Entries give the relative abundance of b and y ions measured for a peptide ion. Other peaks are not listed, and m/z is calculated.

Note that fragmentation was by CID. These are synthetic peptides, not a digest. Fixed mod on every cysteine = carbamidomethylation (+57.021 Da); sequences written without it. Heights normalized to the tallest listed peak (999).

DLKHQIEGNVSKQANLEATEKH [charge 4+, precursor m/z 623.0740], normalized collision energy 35
207.111 / 1 (y3²⁺); 208.115 / 1 (b5³⁺); 229.118 / 46 (b2);
245.810 / 1 (b6³⁺); 247.640 / 8 (b4²⁺); 257.635 / 42 (y4²⁺);
284.172 / 135 (y2); 288.824 / 9 (b7³⁺); 293.153 / 104 (y5²⁺);
311.669 / 80 (b5²⁺); 314.494 / 12 (y8³⁺); 338.173 / 18 (y9³⁺);
345.845 / 50 (b9³⁺); 357.213 / 69 (b3); 357.674 / 69 (y6²⁺);
368.211 / 144 (b6²⁺); 407.879 / 6 (b11³⁺); 413.214 / 60 (y3);
414.217 / 87 (y7²⁺); 423.558 / 49 (y11³⁺); 432.732 / 170 (b7²⁺);
450.577 / 19 (b12³⁺); 452.569 / 49 (y12³⁺); 461.243 / 53 (b8²⁺);
471.238 / 38 (y8²⁺); 485.591 / 56 (y13³⁺); 493.263 / 34 (b13³⁺);
494.272 / 66 (b4); 506.757 / 44 (y9²⁺); 514.262 / 198 (y4);
516.943 / 60 (b14³⁺); 518.265 / 173 (b9²⁺); 523.606 / 70 (y14³⁺);
542.613 / 255 (y15³⁺); 554.957 / 156 (b15³⁺); 567.799 / 346 (b10²⁺);
570.786 / 88 (y10²⁺); 585.299 / 578 (y5); 585.627 / 578 (y16³⁺);
592.651 / 185 (b16³⁺); 611.315 / 165 (b11²⁺); 634.833 / 54 (y11²⁺);
635.666 / 238 (b17³⁺); 659.345 / 182 (b18³⁺); 675.362 / 101 (b12²⁺);
678.349 / 771 (y12²⁺); 693.027 / 149 (b19³⁺); 711.694 / 999 (y19³⁺);
714.342 / 423 (y6); 727.884 / 117 (y13²⁺); 735.415 / 120 (b6);
739.392 / 60 (b13²⁺); 754.393 / 256 (y20³⁺); 774.910 / 213 (b14²⁺);
784.905 / 290 (y14²⁺); 813.416 / 639 (y15²⁺); 827.426 / 138 (y7);
831.932 / 355 (b15²⁺); 864.457 / 122 (b7); 877.937 / 502 (y16²⁺);
888.474 / 285 (b16²⁺); 921.479 / 33 (b8); 934.479 / 106 (y17²⁺);
941.469 / 66 (y8); 952.995 / 312 (b17²⁺); 988.513 / 173 (b18²⁺);
998.508 / 39 (y18²⁺); 1012.506 / 44 (y9); 1035.522 / 26 (b9);
1039.037 / 170 (b19²⁺); 1067.038 / 5 (y19²⁺); 1103.559 / 746 (b20²⁺);
1134.590 / 30 (b10); 1140.564 / 19 (y10); 1187.627 / 3 (y21²⁺);
1221.622 / 17 (b11); 1268.659 / 2 (y11); 1349.717 / 6 (b12);
1355.691 / 6 (y12); 1454.760 / 1 (y13); 1477.776 / 2 (b13);
1568.803 / 1 (y14)

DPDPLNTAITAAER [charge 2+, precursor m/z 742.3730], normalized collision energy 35
213.087 / 32 (b2); 304.162 / 43 (y2); 328.114 / 275 (b3);
366.206 / 3 (y7²⁺); 375.199 / 155 (y3); 425.167 / 39 (b4);
446.236 / 208 (y4); 530.293 / 27 (y10²⁺); 538.251 / 154 (b5);
547.283 / 669 (y5); 578.820 / 999 (y11²⁺); 636.333 / 337 (y12²⁺);
652.294 / 208 (b6); 660.367 / 552 (y6); 684.859 / 225 (y13²⁺);
731.405 / 395 (y7); 753.341 / 108 (b7); 824.378 / 163 (b8);
832.452 / 571 (y8); 937.463 / 226 (b9); 946.495 / 611 (y9);
1038.510 / 70 (b10); 1059.579 / 133 (y10); 1109.547 / 79 (b11);
1156.632 / 939 (y11); 1180.584 / 34 (b12); 1271.659 / 95 (y12);
1309.627 / 54 (b13)

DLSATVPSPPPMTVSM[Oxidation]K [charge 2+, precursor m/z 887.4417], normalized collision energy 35
294.148 / 9 (y2); 316.150 / 4 (b3); 381.180 / 18 (y3);
387.187 / 6 (b4); 480.249 / 17 (y4); 488.235 / 18 (b5);
502.251 / 10 (y9²⁺); 581.296 / 12 (y5); 587.304 / 130 (b6);
594.294 / 28 (y11²⁺); 684.356 / 21 (b7); 694.352 / 9 (y13²⁺);
712.337 / 6 (y6); 771.388 / 19 (b8); 773.386 / 29 (y15²⁺);
809.390 / 11 (y7); 829.928 / 6 (y16²⁺); 868.441 / 37 (b9);
906.442 / 6 (y8); 965.494 / 5 (b10); 1003.495 / 87 (y9);
1062.547 / 3 (b11); 1090.527 / 17 (y10); 1187.580 / 999 (y11);
1193.587 / 5 (b12); 1286.648 / 31 (y12); 1294.635 / 6 (b13);
1387.696 / 7 (y13); 1393.703 / 22 (b14); 1458.733 / 1 (y14);
1480.735 / 3 (b15); 1545.765 / 1 (y15); 1627.771 / 13 (b16);
1658.849 / 1 (y16)

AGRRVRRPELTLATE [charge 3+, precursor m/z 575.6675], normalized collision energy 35
221.138 / 10 (b4²⁺); 249.108 / 366 (y2); 270.672 / 30 (b5²⁺);
285.167 / 80 (b3); 320.145 / 48 (y3); 348.722 / 93 (b6²⁺);
426.773 / 436 (b7²⁺); 433.229 / 49 (y4); 441.268 / 77 (b4);
475.299 / 122 (b8²⁺); 515.282 / 977 (y9²⁺); 534.277 / 105 (y5);
539.821 / 837 (b9²⁺); 540.336 / 837 (b5); 593.333 / 41 (y10²⁺);
596.363 / 109 (b10²⁺); 642.867 / 76 (y11²⁺); 646.887 / 53 (b11²⁺);
647.361 / 103 (y6); 696.438 / 88 (b6); 703.429 / 364 (b12²⁺);
720.918 / 395 (y12²⁺); 738.947 / 999 (b13²⁺); 776.404 / 42 (y7);
789.471 / 261 (b14²⁺); 798.968 / 88 (y13²⁺); 827.479 / 4 (y14²⁺);
852.539 / 36 (b7); 873.456 / 100 (y8); 949.591 / 9 (b8);
1029.557 / 43 (y9); 1185.659 / 1 (y10); 1284.727 / 3 (y11)

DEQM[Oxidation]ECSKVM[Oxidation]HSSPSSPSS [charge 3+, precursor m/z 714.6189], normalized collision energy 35
245.077 / 6 (b2); 290.135 / 102 (y3); 373.135 / 8 (b3);
377.167 / 22 (y4); 464.199 / 2 (y5); 510.209 / 4 (y10²⁺);
512.689 / 11 (b8²⁺); 520.171 / 8 (b4); 561.251 / 66 (y6);
562.223 / 19 (b9²⁺); 623.790 / 23 (y12²⁺); 635.741 / 67 (b10²⁺);
648.284 / 42 (y7); 649.213 / 69 (b5); 667.306 / 298 (y13²⁺);
704.271 / 37 (b11²⁺); 735.316 / 7 (y8); 747.322 / 20 (y14²⁺);
747.786 / 20 (b12²⁺); 791.303 / 190 (b13²⁺); 809.244 / 78 (b6);
811.843 / 25 (y15²⁺); 839.829 / 13 (b14²⁺); 872.374 / 11 (y9);
883.345 / 129 (b15²⁺); 885.361 / 22 (y16²⁺); 896.276 / 19 (b7);
926.861 / 999 (b16²⁺); 949.390 / 31 (y17²⁺); 975.387 / 17 (b17²⁺);
1013.911 / 12 (y18²⁺); 1018.903 / 87 (b18²⁺); 1019.410 / 95 (y10);
1024.371 / 4 (b8); 1118.478 / 1 (y11); 1123.439 / 2 (b9);
1246.573 / 1 (y12); 1270.475 / 1 (b10); 1333.605 / 2 (y13)

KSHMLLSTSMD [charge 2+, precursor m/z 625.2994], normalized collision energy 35
216.134 / 17 (b2); 265.085 / 103 (y2); 299.163 / 5 (b5²⁺);
352.117 / 84 (y3); 353.193 / 90 (b3); 399.221 / 19 (b7²⁺);
449.744 / 39 (b8²⁺); 453.165 / 51 (y4); 484.234 / 520 (b4);
493.260 / 268 (b9²⁺); 540.197 / 394 (y5); 558.781 / 832 (b10²⁺);
561.252 / 42 (y10²⁺); 597.318 / 999 (b5); 653.281 / 339 (y6);
710.402 / 682 (b6); 766.365 / 352 (y7); 797.434 / 159 (b7);
897.406 / 51 (y8); 898.482 / 185 (b8); 985.514 / 232 (b9);
1034.464 / 47 (y9); 1116.554 / 21 (b10); 1121.497 / 33 (y10)

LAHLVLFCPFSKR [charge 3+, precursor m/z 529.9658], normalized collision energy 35
152.111 / 1 (y2²⁺); 175.119 / 47 (y1); 185.128 / 40 (b2);
195.627 / 1 (y3²⁺); 218.139 / 14 (b4²⁺); 269.161 / 9 (y4²⁺);
303.214 / 15 (y2); 317.687 / 239 (y5²⁺); 322.187 / 177 (b3);
324.216 / 7 (b6²⁺); 390.246 / 69 (y3); 397.703 / 117 (y6²⁺);
397.750 / 117 (b7²⁺); 435.271 / 131 (b4); 471.237 / 147 (y7²⁺);
477.765 / 58 (b8²⁺); 534.340 / 39 (b5); 537.314 / 47 (y4);
577.313 / 551 (y9²⁺); 633.855 / 351 (y10²⁺); 634.367 / 999 (y5);
647.424 / 106 (b6); 702.384 / 433 (y11²⁺); 707.389 / 13 (b12²⁺);
737.903 / 100 (y12²⁺); 794.398 / 181 (y6); 794.492 / 181 (b7);
941.466 / 16 (y7); 954.523 / 60 (b8); 1051.576 / 1 (b9);
1054.550 / 9 (y8); 1285.676 / 1 (b11)

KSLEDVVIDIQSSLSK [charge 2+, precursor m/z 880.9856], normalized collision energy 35
329.218 / 30 (b3); 347.229 / 34 (y3); 434.261 / 56 (y4);
439.235 / 6 (y8²⁺); 458.261 / 79 (b4); 500.271 / 18 (b9²⁺);
521.293 / 177 (y5); 545.311 / 12 (y10²⁺); 573.288 / 320 (b5);
594.845 / 117 (y11²⁺); 620.843 / 27 (b11²⁺); 649.352 / 177 (y6);
652.359 / 37 (y12²⁺); 664.359 / 23 (b12²⁺); 672.356 / 334 (b6);
707.875 / 9 (b13²⁺); 762.436 / 685 (y7); 764.417 / 23 (b14²⁺);
771.425 / 456 (b7); 773.422 / 13 (y14²⁺); 807.933 / 45 (b15²⁺);
816.938 / 30 (y15²⁺); 884.509 / 72 (b8); 990.547 / 952 (y9);
999.536 / 519 (b9); 1089.615 / 999 (y10); 1112.620 / 205 (b10);
1188.683 / 530 (y11); 1240.678 / 139 (b11); 1303.710 / 410 (y12);
1327.710 / 68 (b12); 1414.742 / 68 (b13); 1432.753 / 157 (y13);
1527.826 / 133 (b14); 1545.837 / 122 (y14); 1614.859 / 68 (b15);
1632.869 / 270 (y15)

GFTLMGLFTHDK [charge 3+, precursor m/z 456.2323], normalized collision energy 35
147.113 / 7 (y1); 200.103 / 1 (y3²⁺); 205.097 / 87 (b2);
250.627 / 10 (y4²⁺); 262.140 / 11 (y2); 306.145 / 24 (b3);
324.161 / 41 (y5²⁺); 380.703 / 3 (y6²⁺); 399.199 / 9 (y3);
409.214 / 34 (y7²⁺); 419.229 / 11 (b4); 474.734 / 127 (y8²⁺);
500.246 / 25 (y4); 531.276 / 179 (y9²⁺); 550.269 / 7 (b5);
553.279 / 1 (b10²⁺); 581.800 / 999 (y10²⁺); 607.291 / 2 (b6);
610.792 / 22 (b11²⁺); 647.315 / 21 (y5); 655.334 / 2 (y11²⁺);
720.375 / 1 (b7); 760.399 / 1 (y6); 817.420 / 3 (y7);
948.461 / 2 (y8)

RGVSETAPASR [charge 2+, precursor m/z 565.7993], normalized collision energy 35
175.119 / 161 (y1); 214.130 / 14 (b2); 251.143 / 3 (y5²⁺);
262.151 / 52 (y2); 265.140 / 4 (b5²⁺); 313.198 / 26 (b3);
333.188 / 11 (y3); 351.182 / 4 (b7²⁺); 366.188 / 3 (y7²⁺);
400.230 / 62 (b4); 430.241 / 218 (y4); 435.227 / 16 (b9²⁺);
478.743 / 20 (b10²⁺); 487.749 / 73 (y10²⁺); 501.278 / 260 (y5);
529.273 / 447 (b5); 602.326 / 679 (y6); 630.321 / 148 (b6);
701.358 / 999 (b7); 731.368 / 83 (y7); 798.410 / 13 (b8);
818.400 / 186 (y8); 869.448 / 340 (b9); 917.469 / 112 (y9);
956.480 / 442 (b10); 974.490 / 620 (y10)

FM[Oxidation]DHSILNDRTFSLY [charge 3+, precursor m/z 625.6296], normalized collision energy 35
182.081 / 29 (y1); 274.102 / 1 (b4²⁺); 295.111 / 17 (b2);
295.165 / 17 (y2); 317.618 / 1 (b5²⁺); 374.160 / 2 (b6²⁺);
382.197 / 9 (y3); 410.138 / 1 (b3); 430.702 / 8 (b7²⁺);
451.224 / 1 (y7²⁺); 487.724 / 4 (b8²⁺); 508.246 / 4 (y8²⁺);
529.266 / 3 (y4); 545.237 / 7 (b9²⁺); 564.788 / 9 (y9²⁺);
634.229 / 1 (b5); 664.846 / 6 (y11²⁺); 673.812 / 12 (b11²⁺);
733.375 / 3 (y12²⁺); 747.313 / 86 (b6); 747.346 / 86 (b12²⁺);
786.414 / 2 (y6); 790.862 / 150 (b13²⁺); 790.889 / 150 (y13²⁺);
847.404 / 999 (b14²⁺); 860.397 / 5 (b7); 864.406 / 2 (y14²⁺);
901.441 / 5 (y7); 974.440 / 1 (b8); 1015.484 / 6 (y8);
1089.467 / 1 (b9); 1128.568 / 1 (y9)

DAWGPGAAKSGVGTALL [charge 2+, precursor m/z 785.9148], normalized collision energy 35
245.186 / 25 (y2); 316.223 / 16 (y3); 373.151 / 41 (b3);
417.271 / 11 (y4); 423.258 / 1 (y9²⁺); 430.172 / 110 (b4);
471.227 / 4 (b10²⁺); 474.292 / 40 (y5); 494.295 / 3 (y11²⁺);
527.225 / 7 (b5); 549.272 / 2 (b12²⁺); 571.332 / 134 (y13²⁺);
573.361 / 39 (y6); 577.783 / 7 (b13²⁺); 584.246 / 22 (b6);
599.843 / 207 (y14²⁺); 628.307 / 46 (b14²⁺); 630.382 / 26 (y7);
655.283 / 724 (b7); 663.826 / 500 (b15²⁺); 692.883 / 285 (y15²⁺);
717.414 / 83 (y8); 720.367 / 999 (b16²⁺); 726.321 / 133 (b8);
728.401 / 52 (y16²⁺); 845.509 / 145 (y9); 854.416 / 51 (b9);
916.546 / 207 (y10); 941.448 / 54 (b10); 987.583 / 33 (y11);
998.469 / 41 (b11); 1044.605 / 12 (y12); 1097.537 / 214 (b12);
1141.658 / 175 (y13); 1154.559 / 35 (b13); 1198.679 / 151 (y14);
1255.607 / 68 (b14); 1326.644 / 96 (b15); 1384.758 / 2 (y15);
1439.728 / 2 (b16)

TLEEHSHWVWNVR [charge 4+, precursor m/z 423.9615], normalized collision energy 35
137.597 / 2 (y2²⁺); 175.119 / 40 (y1); 194.619 / 8 (y3²⁺);
215.139 / 237 (b2); 274.187 / 113 (y2); 287.658 / 116 (y4²⁺);
337.193 / 49 (y5²⁺); 340.823 / 145 (b8³⁺); 344.182 / 24 (b3);
349.161 / 13 (b6²⁺); 388.230 / 514 (y3); 407.541 / 119 (y9³⁺);
417.691 / 42 (b7²⁺); 430.232 / 152 (y6²⁺); 435.872 / 261 (b10³⁺);
473.224 / 34 (b4); 498.762 / 8 (y7²⁺); 506.909 / 3 (b12³⁺);
510.730 / 351 (b8²⁺); 542.278 / 181 (y8²⁺); 560.265 / 325 (b9²⁺);
574.310 / 999 (y4); 610.283 / 4 (b5); 610.807 / 49 (y9²⁺);
653.304 / 32 (b10²⁺); 673.378 / 70 (y5); 675.329 / 68 (y10²⁺);
697.315 / 5 (b6); 710.326 / 44 (b11²⁺); 739.850 / 17 (y11²⁺);
796.392 / 1 (y12²⁺); 834.374 / 33 (b7); 859.457 / 9 (y6);
996.516 / 1 (y7); 1020.453 / 4 (b8); 1083.548 / 1 (y8);
1119.522 / 1 (b9)

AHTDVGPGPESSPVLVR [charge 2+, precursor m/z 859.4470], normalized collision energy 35
274.187 / 17 (y2); 310.151 / 35 (b3); 368.175 / 1 (b8²⁺);
387.271 / 31 (y3); 416.701 / 2 (b9²⁺); 425.178 / 99 (b4);
481.222 / 16 (b10²⁺); 486.340 / 4 (y4); 492.280 / 12 (y9²⁺);
524.246 / 216 (b5); 568.254 / 1 (b12²⁺); 569.317 / 57 (y11²⁺);
581.268 / 193 (b6); 583.393 / 110 (y5); 597.828 / 45 (y12²⁺);
647.362 / 17 (y13²⁺); 666.315 / 2 (b14²⁺); 670.425 / 61 (y6);
678.321 / 11 (b7); 704.875 / 9 (y14²⁺); 722.857 / 4 (b15²⁺);
735.342 / 59 (b8); 755.399 / 73 (y15²⁺); 757.457 / 118 (y7);
772.391 / 4 (b16²⁺); 823.928 / 84 (y16²⁺); 886.499 / 12 (y8);
961.437 / 58 (b10); 983.552 / 169 (y9); 1040.573 / 76 (y10);
1048.469 / 30 (b11); 1135.501 / 54 (b12); 1137.626 / 748 (y11);
1194.648 / 999 (y12); 1232.554 / 3 (b13); 1293.716 / 200 (y13);
1331.623 / 36 (b14); 1408.743 / 169 (y14); 1444.707 / 29 (b15);
1509.791 / 191 (y15); 1543.775 / 84 (b16)